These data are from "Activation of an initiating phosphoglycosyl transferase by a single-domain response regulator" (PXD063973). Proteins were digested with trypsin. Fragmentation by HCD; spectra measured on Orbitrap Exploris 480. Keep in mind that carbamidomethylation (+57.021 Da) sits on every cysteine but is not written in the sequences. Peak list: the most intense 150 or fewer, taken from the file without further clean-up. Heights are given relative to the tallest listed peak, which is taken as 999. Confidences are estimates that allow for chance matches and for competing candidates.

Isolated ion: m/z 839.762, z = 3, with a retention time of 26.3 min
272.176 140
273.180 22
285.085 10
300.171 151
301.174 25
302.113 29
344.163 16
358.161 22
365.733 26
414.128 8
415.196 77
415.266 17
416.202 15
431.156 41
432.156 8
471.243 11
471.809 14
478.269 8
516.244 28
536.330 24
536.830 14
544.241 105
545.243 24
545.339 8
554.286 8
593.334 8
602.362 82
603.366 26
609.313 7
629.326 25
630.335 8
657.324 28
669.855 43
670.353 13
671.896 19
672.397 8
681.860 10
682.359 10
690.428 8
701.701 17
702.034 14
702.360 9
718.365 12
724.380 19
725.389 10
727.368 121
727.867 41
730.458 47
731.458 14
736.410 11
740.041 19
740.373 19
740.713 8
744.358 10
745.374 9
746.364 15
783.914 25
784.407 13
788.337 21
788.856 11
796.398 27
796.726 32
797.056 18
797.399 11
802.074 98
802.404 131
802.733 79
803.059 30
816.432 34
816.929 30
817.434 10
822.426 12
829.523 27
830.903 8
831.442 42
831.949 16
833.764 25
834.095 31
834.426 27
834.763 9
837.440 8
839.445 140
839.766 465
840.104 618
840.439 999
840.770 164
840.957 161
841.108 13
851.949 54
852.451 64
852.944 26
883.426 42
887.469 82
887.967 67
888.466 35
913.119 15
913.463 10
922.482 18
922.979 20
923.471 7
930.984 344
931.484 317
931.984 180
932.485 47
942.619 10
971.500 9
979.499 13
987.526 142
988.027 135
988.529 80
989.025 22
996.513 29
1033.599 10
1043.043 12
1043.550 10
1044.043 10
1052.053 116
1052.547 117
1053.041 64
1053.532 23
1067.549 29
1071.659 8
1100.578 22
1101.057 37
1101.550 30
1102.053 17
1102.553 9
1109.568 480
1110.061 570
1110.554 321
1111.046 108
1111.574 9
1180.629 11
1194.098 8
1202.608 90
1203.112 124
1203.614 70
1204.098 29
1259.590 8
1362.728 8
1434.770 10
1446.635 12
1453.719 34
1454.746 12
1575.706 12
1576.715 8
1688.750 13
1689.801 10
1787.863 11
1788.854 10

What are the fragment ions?
545.339 [y5], 602.362 [y6], 730.458 [y7], 365.733 [y7++], 829.523 [y8], 415.266 [y8++], 942.619 [y9], 471.809 [y9++], 1071.659 [y10], 536.330 [y10++], 671.896 [y12++], 736.410 [y13++], 816.432 [y14++], 851.949 [y15++], 887.469 [y16++], 930.984 [y17++], 987.526 [y18++], 1052.053 [y19++], 701.701 [y19+++], 1109.568 [y20++], 740.041 [y20+++], 1202.608 [y21++], 802.074 [y21+++], 300.171 [b2], 415.196 [b3], 544.241 [b4], 657.324 [b5], 744.358 [b6], 1446.635 [b12], 788.337 [b13++], 1688.750 [b14], 922.482 [y17-NH3++], 1043.043 [y19-H2O++], 1101.057 [y20-NH3++], 1194.098 [y21-NH3++], 272.176 [a2], 516.244 [a4], 629.326 [a5], 833.764 [precursor-H2O+++], 839.766 [precursor+++], 302.113 [int WD], 358.161 [int DEI], 431.156 [int WDE], 432.156 [int AACE], 273.180 [a2 13C], 301.174 [b2 13C], 416.202 [b3 13C], 536.830 [y10++ 13C], 545.243 [b4 13C], 603.366 [y6 13C], 630.335 [a5 13C], 672.397 [y12++ 13C], 702.034 [y19+++ 13C], 731.458 [y7 13C], 740.373 [y20+++ 13C], 740.713 [y20+++ 13C2], 802.404 [y21+++ 13C], 802.733 [y21+++ 13C2], 816.929 [y14++ 13C], 817.434 [y14++ 13C2], 834.095 [precursor-H2O+++ 13C], 834.426 [precursor-H2O+++ 13C2], 834.763 [precursor-H2O+++ 13C3], 840.104 [precursor+++ 13C], 840.439 [precursor+++ 13C2], 840.770 [precursor+++ 13C3], 852.451 [y15++ 13C], 887.967 [y16++ 13C], 888.466 [y16++ 13C2], 922.979 [y17-NH3++ 13C], 931.484 [y17++ 13C], 931.984 [y17++ 13C2], 932.485 [y17++ 13C3], 988.027 [y18++ 13C], 988.529 [y18++ 13C2], 989.025 [y18++ 13C3], 1043.550 [y19-H2O++ 13C], 1044.043 [y19-H2O++ 13C2], 1052.547 [y19++ 13C], 1053.041 [y19++ 13C2], 1101.550 [y20-NH3++ 13C], 1102.053 [y20-NH3++ 13C2], 1102.553 [y20-NH3++ 13C3], 1110.061 [y20++ 13C], 1110.554 [y20++ 13C2], 1111.046 [y20++ 13C3], 1203.112 [y21++ 13C], 1203.614 [y21++ 13C2]

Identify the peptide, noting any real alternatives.
IWDEISAACERDEIVKGTIVGR
P(correct): 0.99